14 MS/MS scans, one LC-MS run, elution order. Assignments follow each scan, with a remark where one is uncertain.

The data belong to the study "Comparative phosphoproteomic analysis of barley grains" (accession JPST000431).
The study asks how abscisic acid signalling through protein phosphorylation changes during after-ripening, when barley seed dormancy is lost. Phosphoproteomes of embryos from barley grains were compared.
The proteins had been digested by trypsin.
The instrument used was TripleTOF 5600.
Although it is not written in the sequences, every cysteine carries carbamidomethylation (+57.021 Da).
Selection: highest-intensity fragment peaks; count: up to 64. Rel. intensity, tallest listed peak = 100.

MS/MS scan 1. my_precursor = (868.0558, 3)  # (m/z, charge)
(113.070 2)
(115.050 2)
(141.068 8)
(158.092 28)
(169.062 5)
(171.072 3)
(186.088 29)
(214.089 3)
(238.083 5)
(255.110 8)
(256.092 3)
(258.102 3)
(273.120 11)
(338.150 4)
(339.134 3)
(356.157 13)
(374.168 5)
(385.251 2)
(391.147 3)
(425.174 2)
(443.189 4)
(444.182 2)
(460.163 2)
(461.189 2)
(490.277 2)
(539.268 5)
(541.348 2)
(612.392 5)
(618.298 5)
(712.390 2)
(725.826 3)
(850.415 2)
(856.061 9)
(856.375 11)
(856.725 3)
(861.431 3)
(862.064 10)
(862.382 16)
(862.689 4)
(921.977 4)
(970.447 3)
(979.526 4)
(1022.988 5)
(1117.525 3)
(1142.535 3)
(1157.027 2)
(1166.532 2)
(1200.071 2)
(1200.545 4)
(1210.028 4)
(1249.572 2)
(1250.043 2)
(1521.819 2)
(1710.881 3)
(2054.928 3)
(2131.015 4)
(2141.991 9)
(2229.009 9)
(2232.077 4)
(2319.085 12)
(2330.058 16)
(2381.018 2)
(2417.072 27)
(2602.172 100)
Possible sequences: {"NASTSSDMSSLASQGTPS[Phospho]NSAPLRR": "55%", "NASTSSDMSSLASQGTPSNS[Phospho]APLRR": "45%"}
Too few site-determining ions to place the modification firmly.
Assigned peaks for the first candidate:
ion	m/z
y4	541.348
y5	612.392
y9++	539.268
y11++	618.298
y16++	861.431
y18++	970.447
y19	2054.928
y20	2141.991
y21	2229.009
y22	2330.058
y23	2417.072
b2	186.088
b3	273.120
b4	374.168
y9-H3PO4	979.526
y9-H3PO4++	490.277
y17-H3PO4	1710.881
y21-H3PO4	2131.015
y22-H3PO4	2232.077
y22-NH3++	1157.027
y23-H3PO4	2319.085
y23-NH3++	1200.545
b2-NH3	169.062
b3-H2O	255.110
b3-NH3	256.092
b4-H2O	356.157
b5-H2O	443.189
a2	158.092
precursor-H2O+++	862.064
precursor-NH3+++	862.382
precursor	2602.172
int TSSD	391.147

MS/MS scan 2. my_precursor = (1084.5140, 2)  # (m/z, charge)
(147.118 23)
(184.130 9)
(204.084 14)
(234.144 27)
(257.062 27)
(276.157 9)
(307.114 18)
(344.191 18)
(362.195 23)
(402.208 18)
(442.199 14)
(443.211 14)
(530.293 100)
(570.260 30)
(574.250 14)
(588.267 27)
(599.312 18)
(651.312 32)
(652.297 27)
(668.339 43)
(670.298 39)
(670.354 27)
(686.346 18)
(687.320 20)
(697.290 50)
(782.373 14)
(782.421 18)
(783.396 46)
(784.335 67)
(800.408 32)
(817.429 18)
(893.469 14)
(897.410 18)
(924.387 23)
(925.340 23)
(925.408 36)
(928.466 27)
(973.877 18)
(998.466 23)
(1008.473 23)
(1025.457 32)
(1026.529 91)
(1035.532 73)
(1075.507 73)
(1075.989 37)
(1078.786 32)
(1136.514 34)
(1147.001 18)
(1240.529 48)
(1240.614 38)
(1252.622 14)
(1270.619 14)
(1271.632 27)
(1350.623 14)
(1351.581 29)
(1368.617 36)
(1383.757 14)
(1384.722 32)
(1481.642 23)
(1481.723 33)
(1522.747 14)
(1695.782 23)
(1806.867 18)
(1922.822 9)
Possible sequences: {"LNSGTDVLQSQQISS[Phospho]PAQSK": "98%"}
Intensity explained: 56%
Assigned peaks:
ion	m/z
y2	234.144
y5	530.293
y6	697.290
y7	784.335
y8	897.410
y9	1025.457
y12	1368.617
y13	1481.723
y15	1695.782
b6	588.267
b7	687.320
b8	800.408
b9	928.466
b12	1271.632
b13	1384.722
y3-H2O	344.191
y6-H3PO4	599.312
y7-H3PO4	686.346
y10-NH3	1136.514
y12-H3PO4	1270.619
y12-H2O	1350.623
y12-NH3	1351.581
y14-NH3++	782.373
b6-H2O	570.260
b7-NH3	670.298
b8-NH3	783.396
b10-NH3	998.466
precursor-H3PO4++	1035.532
precursor-H2O++	1075.507
precursor-NH3++	1075.989

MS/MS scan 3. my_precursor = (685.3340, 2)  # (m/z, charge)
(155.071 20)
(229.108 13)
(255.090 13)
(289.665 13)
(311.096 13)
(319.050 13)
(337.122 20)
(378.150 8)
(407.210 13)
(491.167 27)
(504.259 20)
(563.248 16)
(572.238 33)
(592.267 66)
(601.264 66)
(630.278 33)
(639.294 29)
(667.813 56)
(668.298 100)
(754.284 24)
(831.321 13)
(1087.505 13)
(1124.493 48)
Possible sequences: unknown

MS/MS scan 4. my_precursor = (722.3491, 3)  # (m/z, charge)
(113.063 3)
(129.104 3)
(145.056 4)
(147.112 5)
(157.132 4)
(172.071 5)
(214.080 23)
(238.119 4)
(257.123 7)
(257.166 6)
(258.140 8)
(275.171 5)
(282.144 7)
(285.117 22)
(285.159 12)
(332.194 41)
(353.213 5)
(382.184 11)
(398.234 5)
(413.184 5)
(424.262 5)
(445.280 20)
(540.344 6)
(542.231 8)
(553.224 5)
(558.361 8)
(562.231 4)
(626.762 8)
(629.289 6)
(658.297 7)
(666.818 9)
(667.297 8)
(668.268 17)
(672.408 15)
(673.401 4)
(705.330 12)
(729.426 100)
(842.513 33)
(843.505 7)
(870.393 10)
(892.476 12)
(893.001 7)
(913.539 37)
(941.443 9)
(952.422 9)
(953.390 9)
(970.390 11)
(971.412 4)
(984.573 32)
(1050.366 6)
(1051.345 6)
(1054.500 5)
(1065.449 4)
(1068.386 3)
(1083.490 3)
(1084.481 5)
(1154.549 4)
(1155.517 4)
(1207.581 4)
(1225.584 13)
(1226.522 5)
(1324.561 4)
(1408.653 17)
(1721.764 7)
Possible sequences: {"SGS[Phospho]APPSMEGSLAALGNLIGQK": "50%", "SGSAPPS[Phospho]MEGSLAALGNLIGQK": "30%", "S[Phospho]GSAPPSMEGSLAALGNLIGQK": "15%", "SGSAPPSMEGS[Phospho]LAALGNLIGQK": "5%"}
Too few site-determining ions to place the modification firmly.
Assigned peaks for the first candidate:
ion	m/z
y1	147.112
y2	275.171
y3	332.194
y4	445.280
y5	558.361
y6	672.408
y7	729.426
y8	842.513
y9	913.539
y10	984.573
b11	1068.386
y1-H2O	129.104
b3-H3PO4	214.080
b4-H3PO4	285.117
b11-H3PO4	970.390
b11-H2O	1050.366
b12-H3PO4	1083.490
int GN	172.071
int PPS	282.144
int PPSM	413.184
int PPSME	542.231

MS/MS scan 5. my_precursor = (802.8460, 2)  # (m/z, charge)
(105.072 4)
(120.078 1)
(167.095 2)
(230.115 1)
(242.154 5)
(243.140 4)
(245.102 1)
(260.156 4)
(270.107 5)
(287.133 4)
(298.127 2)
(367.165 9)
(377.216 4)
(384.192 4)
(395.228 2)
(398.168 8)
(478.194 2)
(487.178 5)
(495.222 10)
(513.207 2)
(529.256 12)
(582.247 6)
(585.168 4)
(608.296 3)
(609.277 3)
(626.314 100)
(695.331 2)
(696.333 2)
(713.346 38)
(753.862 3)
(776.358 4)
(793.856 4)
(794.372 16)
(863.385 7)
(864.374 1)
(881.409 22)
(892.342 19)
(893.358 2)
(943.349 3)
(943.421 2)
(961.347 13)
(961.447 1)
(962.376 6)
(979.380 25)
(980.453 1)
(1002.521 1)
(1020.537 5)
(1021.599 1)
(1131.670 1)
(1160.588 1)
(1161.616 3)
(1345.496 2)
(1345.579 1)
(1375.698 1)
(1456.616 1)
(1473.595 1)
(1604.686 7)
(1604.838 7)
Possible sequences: {"TGSGDS[Phospho]PPISPPGDQI": "80%", "TGS[Phospho]GDSPPISPPGDQI": "5%"}
Too few site-determining ions to place the modification firmly.
Assigned peaks for the first candidate:
ion	m/z
y2	260.156
y5	529.256
y6	626.314
y7	713.346
y10	1020.537
b9	892.342
b10	979.380
b15	1473.595
y6-H2O	608.296
y6-NH3	609.277
y7-H2O	695.331
y7-NH3	696.333
y10-H2O	1002.521
b6-H3PO4	487.178
b9-H3PO4	794.372
b10-H3PO4	881.409
b10-H2O	961.347
precursor-H3PO4++	753.862
precursor	1604.686
int PGD	270.107
int PPIS	395.228
int PGDQ	398.168
int PPGDQ	495.222

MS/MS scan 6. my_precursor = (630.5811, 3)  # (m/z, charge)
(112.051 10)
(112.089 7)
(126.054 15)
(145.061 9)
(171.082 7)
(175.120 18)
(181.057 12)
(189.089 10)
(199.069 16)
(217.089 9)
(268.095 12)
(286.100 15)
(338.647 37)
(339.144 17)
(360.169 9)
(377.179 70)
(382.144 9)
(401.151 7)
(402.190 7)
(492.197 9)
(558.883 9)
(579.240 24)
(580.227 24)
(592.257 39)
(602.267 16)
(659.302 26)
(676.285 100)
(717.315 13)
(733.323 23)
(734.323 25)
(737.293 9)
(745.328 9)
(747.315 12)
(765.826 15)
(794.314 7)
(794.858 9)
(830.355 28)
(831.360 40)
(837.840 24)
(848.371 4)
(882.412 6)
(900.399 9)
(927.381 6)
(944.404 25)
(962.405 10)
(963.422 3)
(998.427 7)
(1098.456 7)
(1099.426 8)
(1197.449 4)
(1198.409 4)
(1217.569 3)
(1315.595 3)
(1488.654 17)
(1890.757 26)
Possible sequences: {"ESSGGGFRDS[Phospho]PGPSDSDR": "80%", "ES[Phospho]SGGGFRDSPGPSDSDR": "10%", "ESS[Phospho]GGGFRDSPGPSDSDR": "5%"}
Too few site-determining ions to place the modification firmly.
Assigned peaks for the first candidate:
ion	m/z
y1	175.120
y3	377.179
y4	492.197
y5	579.240
y6	676.285
y6++	338.647
y7	733.323
y8	830.355
y12-H3PO4++	659.302
y15-H3PO4	1488.654
b2-H2O	199.069
b3-H2O	286.100
b10-H3PO4	962.405
a2	189.089
int SG	145.061

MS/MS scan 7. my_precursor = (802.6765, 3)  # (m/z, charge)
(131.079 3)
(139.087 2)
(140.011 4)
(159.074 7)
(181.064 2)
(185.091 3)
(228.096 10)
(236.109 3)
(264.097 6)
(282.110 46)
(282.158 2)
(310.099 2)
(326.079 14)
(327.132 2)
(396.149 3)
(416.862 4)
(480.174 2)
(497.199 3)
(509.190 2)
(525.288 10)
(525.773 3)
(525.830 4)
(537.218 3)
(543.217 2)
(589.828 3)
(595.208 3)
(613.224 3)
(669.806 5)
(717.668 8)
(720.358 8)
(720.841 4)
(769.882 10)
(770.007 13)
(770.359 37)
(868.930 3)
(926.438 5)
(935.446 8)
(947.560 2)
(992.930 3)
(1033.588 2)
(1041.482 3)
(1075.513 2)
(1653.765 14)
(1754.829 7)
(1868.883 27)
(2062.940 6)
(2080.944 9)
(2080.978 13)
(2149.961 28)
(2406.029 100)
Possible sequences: {"SAS[Phospho]PDNTDVTCEPTGHQTRPR": "85%"}
Intensity explained: 58%
Assigned peaks:
ion	m/z
y9++	525.288
y12++	720.358
y13++	769.882
y14	1653.765
y15	1754.829
y16	1868.883
y18	2080.944
b2	159.074
b3	326.079
y16-NH3++	926.438
y18-H2O	2062.940
y19-H3PO4	2149.961
b3-H3PO4	228.096
precursor-H3PO4+++	770.007
precursor	2406.029
int PDN	327.132

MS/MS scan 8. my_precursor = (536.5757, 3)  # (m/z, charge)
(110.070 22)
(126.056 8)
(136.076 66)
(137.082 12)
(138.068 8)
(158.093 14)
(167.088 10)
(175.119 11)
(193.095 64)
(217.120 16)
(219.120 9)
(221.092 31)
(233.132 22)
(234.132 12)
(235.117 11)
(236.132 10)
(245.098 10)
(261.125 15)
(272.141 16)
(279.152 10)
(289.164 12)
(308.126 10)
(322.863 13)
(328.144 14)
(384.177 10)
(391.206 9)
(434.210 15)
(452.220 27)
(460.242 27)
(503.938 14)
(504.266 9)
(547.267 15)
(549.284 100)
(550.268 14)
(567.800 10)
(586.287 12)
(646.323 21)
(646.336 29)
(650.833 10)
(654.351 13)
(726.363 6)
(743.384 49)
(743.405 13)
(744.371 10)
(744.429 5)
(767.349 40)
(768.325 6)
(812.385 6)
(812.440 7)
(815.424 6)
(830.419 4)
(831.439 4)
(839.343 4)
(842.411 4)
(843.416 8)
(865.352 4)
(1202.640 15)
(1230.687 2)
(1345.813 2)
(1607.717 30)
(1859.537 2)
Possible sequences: {"GYS[Phospho]PHRSPPPYGGR": "80%", "GYSPHRS[Phospho]PPPYGGR": "15%"}
Too few site-determining ions to place the modification firmly.
Assigned peaks for the first candidate:
ion	m/z
y1	175.119
y3	289.164
y4	452.220
y5	549.284
y6	646.336
y7	743.384
y8	830.419
b2	221.092
b7	865.352
y1-NH3	158.093
y3-NH3	272.141
y7-NH3	726.363
y11-H2O	1202.640
b7-H3PO4	767.349
b7-H3PO4++	384.177
a2	193.095
precursor	1607.717
int PY	261.125
immonium H	110.070
immonium Y	136.076

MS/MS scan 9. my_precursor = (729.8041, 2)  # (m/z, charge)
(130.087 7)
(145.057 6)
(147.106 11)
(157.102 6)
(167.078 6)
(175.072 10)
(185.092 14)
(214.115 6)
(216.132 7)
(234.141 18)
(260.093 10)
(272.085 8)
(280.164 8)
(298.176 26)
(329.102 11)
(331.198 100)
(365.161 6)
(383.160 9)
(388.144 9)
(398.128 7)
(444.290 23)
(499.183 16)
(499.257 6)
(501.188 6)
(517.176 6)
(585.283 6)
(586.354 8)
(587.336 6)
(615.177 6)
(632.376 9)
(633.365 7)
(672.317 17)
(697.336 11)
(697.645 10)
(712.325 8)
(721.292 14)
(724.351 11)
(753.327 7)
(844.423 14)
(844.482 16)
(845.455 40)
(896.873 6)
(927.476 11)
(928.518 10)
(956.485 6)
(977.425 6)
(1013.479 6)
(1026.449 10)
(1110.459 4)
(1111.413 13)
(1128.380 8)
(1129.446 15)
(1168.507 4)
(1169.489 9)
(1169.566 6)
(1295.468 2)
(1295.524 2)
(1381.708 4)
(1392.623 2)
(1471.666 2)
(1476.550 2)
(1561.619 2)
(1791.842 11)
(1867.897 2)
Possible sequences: {"SSDGST[Phospho]PDSTLPSK": "65%", "SSDGSTPDS[Phospho]TLPSK": "20%", "SSDGS[Phospho]TPDSTLPSK": "5%", "SSDGSTPDST[Phospho]LPSK": "5%"}
Too few site-determining ions to place the modification firmly.
Assigned peaks for the first candidate:
ion	m/z
y2	234.141
y3	331.198
y4	444.290
y11	1169.489
b2	175.072
b6	615.177
y1-NH3	130.087
y2-H2O	216.132
y9-H3PO4	927.476
b3-H2O	272.085
precursor-NH3++	721.292
int LPS-H2O	280.164
int LPS	298.176

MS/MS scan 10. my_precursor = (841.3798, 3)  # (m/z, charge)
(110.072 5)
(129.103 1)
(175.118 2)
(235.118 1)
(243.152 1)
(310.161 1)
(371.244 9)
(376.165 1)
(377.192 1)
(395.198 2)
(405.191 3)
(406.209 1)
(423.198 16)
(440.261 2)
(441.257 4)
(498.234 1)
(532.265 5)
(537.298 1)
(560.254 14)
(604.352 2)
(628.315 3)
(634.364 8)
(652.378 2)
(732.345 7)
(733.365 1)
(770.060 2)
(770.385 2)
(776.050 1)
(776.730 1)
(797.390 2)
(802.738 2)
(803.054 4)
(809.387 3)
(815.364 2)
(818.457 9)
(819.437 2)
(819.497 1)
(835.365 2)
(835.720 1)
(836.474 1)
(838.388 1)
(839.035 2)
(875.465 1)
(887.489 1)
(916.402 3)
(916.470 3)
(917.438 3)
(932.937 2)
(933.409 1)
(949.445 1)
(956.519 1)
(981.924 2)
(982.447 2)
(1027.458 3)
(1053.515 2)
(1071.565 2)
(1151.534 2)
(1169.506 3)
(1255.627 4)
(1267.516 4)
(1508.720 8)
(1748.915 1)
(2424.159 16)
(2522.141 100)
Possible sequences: {"[Acetyl]-AATHHPASPTGGKPSS[Phospho]PSPPS[Phospho]PVR": "70%", "[Acetyl]-AATHHPASPTGGKPS[Phospho]SPSPPS[Phospho]PVR": "15%"}
Too few site-determining ions to place the modification firmly.
Assigned peaks for the first candidate:
ion	m/z
y1	175.118
y3	371.244
y6	732.345
y11	1267.516
y18++	933.409
y19++	981.924
y22++	1169.506
b4	423.198
b5	560.254
b8	815.364
b13	1255.627
b13++	628.315
y4-H3PO4	440.261
y6-H3PO4	634.364
y8-H3PO4	818.457
y19-H3PO4++	932.937
b4-H2O	405.191
b10-H2O++	498.234
b16-H3PO4	1508.720
b21-H3PO4++	1027.458
a5	532.265
precursor-H2O+++	835.365
precursor-NH3+++	835.720
immonium H	110.072

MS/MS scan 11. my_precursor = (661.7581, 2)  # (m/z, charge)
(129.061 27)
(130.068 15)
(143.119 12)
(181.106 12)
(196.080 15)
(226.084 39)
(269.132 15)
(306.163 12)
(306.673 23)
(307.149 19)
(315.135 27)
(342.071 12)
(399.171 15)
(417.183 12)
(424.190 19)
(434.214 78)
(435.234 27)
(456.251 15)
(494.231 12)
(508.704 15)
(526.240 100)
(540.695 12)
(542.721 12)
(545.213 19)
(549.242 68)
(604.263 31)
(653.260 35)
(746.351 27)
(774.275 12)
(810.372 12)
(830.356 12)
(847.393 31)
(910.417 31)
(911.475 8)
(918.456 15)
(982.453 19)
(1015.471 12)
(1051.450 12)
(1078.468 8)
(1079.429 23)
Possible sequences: {"S[Phospho]SSATM[Oxidation]LDMQR": "50%", "SS[Phospho]SATM[Oxidation]LDMQR": "20%", "SSS[Phospho]ATM[Oxidation]LDMQR": "15%"}
Too few site-determining ions to place the modification firmly.
Assigned peaks for the first candidate:
ion	m/z
y3	434.214
y4	549.242
y7	910.417
b3	342.071
b7	774.275
y9-NH3	1051.450
y9-NH3++	526.240
b4-H3PO4	315.135

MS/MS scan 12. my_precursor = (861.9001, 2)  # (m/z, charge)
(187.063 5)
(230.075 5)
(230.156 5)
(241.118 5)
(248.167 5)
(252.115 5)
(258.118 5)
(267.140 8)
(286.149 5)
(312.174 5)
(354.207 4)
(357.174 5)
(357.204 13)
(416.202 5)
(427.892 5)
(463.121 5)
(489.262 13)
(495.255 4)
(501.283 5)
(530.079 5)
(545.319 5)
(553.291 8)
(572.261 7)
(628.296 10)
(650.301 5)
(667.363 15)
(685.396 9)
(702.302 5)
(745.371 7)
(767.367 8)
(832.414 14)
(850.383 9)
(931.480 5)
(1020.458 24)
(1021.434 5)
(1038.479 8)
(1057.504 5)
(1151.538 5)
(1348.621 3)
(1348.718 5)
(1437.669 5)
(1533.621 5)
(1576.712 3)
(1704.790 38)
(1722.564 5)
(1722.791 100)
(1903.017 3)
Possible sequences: unassigned

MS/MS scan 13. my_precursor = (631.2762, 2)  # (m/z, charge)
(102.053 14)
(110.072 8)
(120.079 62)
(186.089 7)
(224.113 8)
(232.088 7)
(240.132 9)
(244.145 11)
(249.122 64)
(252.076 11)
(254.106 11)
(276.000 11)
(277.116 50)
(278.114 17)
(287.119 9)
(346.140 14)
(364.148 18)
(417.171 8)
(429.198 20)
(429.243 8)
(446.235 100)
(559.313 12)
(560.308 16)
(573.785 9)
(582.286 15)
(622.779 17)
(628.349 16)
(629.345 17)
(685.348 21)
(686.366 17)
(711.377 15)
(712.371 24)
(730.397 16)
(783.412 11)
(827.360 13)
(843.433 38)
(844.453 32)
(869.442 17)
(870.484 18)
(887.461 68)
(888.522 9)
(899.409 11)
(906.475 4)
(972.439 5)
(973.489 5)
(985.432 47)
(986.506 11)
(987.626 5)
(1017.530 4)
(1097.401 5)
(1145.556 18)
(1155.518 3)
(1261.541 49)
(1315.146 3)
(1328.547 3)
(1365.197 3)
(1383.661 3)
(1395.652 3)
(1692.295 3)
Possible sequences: {"FESATS[Phospho]LPSSR": "80%", "FESAT[Phospho]SLPSSR": "20%"}
Too few site-determining ions to place the modification firmly.
Assigned peaks for the first candidate:
ion	m/z
y4	446.235
y5	559.313
y7	827.360
y9	985.432
b2	277.116
b3	364.148
y9-H3PO4	887.461
b3-H2O	346.140
b4-H2O	417.171
a2	249.122
precursor-H3PO4++	582.286
precursor	1261.541
immonium E	102.053
immonium F	120.079

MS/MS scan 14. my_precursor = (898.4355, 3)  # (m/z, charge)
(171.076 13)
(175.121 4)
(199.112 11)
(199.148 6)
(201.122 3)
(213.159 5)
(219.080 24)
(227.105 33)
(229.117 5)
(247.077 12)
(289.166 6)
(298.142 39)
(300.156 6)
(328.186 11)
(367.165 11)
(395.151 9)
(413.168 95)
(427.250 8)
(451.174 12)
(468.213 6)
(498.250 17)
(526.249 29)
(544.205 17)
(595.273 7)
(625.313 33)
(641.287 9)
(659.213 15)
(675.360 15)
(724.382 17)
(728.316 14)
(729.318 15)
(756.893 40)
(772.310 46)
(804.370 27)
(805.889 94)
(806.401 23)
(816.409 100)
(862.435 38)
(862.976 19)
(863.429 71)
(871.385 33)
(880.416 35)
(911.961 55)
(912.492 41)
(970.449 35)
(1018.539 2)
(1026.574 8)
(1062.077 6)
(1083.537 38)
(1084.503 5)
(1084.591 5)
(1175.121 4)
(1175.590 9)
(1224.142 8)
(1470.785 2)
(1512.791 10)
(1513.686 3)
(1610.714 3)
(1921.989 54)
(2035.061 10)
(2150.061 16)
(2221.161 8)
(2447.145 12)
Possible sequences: {"DMPEADIVVLPAGSPVTLDFRT[Phospho]NR": "50%", "DMPEADIVVLPAGS[Phospho]PVTLDFRTNR": "40%", "DMPEADIVVLPAGSPVT[Phospho]LDFRTNR": "10%"}
Too few site-determining ions to place the modification firmly.
Assigned peaks for the first candidate:
ion	m/z
y1	175.121
y2	289.166
y13	1513.686
y14++	805.889
y15++	862.435
y16++	911.961
y17	1921.989
y18	2035.061
y19	2150.061
y20	2221.161
y21++	1175.590
y22++	1224.142
y22+++	816.409
b2	247.077
b5	544.205
b7	772.310
b8	871.385
b9	970.449
b10	1083.537
y5-H3PO4	675.360
y8-H2O	1084.503
y14-H3PO4	1512.791
y14-H3PO4++	756.893
y16-H3PO4++	862.976
y17-H3PO4++	912.492
y19-H3PO4++	1026.574
y20-H3PO4++	1062.077
y22-H3PO4++	1175.121
a2	219.080
int VT	201.122
int IV	213.159
int DI	229.117
int ADI	300.156
int DIV	328.186
int PEAD	413.168
int PEADI	526.249